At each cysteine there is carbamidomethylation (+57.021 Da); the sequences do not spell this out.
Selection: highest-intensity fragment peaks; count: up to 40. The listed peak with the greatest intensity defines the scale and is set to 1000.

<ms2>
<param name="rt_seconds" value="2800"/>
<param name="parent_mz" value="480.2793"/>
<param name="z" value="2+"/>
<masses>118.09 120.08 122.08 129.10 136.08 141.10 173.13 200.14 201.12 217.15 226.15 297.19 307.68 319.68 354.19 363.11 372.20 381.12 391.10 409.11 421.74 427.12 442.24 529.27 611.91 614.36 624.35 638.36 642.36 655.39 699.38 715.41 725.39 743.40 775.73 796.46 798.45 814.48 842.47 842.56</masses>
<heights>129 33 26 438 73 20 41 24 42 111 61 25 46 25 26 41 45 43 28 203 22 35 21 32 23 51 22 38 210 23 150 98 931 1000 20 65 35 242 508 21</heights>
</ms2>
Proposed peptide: SPRTSLTVV - 0.99
Chemical formula: C41H74N12O14
Share of listed intensity explained: 70%
Cleavages seen: 5 of 8
Protein's organism: Homo sapiens
What each peak is: [(118.09, "y1"), (173.13, "internal SL-CO"), (201.12, "internal SL"), (217.15, "y2"), (372.20, "b7 2+"), (421.74, "b8 2+"), (442.24, "b4"), (529.27, "b5"), (614.36, "a6"), (624.35, "b6-H2O"), (642.36, "b6"), (715.41, "a7"), (725.39, "b7-H2O"), (743.40, "b7"), (814.48, "a8"), (842.47, "b8")]

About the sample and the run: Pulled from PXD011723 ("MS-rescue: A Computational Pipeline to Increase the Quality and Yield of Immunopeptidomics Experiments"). Species: Homo sapiens. Detergent lysis, W6/32 anti-HLA class I immunoprecipitation, acid elution, reversed-phase prefractionation pooled into two fractions (odd/even), nano-UPLC-MS/MS on Orbitrap Fusion Lumos, unspecific cleavage, label-free. Sample details: strain: Jurkat; material: cells; health: T-cell acute lymphoblastic leukemia; treatment: lysis with sodium deoxycholate; dose: 0.25% (w/v); extract: HLA class I immunoprecipitation (W6/32); fraction: pooled odd fractions. Peptides analyzed as is, no protease digest. The mass spectrometer used for acquisition was Orbitrap Fusion Lumos.